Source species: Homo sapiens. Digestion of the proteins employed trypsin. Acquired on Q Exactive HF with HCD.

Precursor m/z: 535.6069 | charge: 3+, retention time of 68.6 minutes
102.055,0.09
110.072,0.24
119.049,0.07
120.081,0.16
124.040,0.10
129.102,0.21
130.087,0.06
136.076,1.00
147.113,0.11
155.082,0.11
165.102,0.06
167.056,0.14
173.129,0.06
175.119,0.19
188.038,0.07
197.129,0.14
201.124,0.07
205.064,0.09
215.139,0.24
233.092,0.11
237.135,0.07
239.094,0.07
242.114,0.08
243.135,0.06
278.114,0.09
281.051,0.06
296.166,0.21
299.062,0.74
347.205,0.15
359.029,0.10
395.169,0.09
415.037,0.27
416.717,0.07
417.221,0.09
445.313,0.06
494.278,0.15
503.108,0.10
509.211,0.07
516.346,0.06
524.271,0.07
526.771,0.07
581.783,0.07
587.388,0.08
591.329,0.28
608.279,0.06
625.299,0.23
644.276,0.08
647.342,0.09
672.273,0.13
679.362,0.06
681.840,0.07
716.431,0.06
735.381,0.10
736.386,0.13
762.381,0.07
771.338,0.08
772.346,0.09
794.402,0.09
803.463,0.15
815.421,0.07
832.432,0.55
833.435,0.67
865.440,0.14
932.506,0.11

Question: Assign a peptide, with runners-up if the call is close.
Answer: ELLSN[+0.9840]DESEAAGLKK (0.98)

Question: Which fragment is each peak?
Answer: 102.06 = a1, 129.10 = y1-H2O, 130.09 = y1-NH3, 147.11 = y1, 215.14 = a2, 243.14 = b2, 445.31 = y4, 516.35 = y5, 524.27 = y10++, 581.78 = y11++, 587.39 = y6, 625.30 = y12++, 681.84 = y13++, 716.43 = y7, 803.46 = y8, 932.51 = y9

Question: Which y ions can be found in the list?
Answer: y1, y4, y5, y6, y7, y8, y9, y10, y11, y12 and y13.

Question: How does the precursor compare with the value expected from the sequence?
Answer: From the calculated m/z, 535.6053, an error of +3.0 ppm follows.

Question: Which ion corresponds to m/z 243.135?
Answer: The signal at m/z 243.135 corresponds to b2, namely the first 2 residues (EL), charge 1+.

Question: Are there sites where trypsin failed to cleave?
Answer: The number of missed sites is 1: after K14.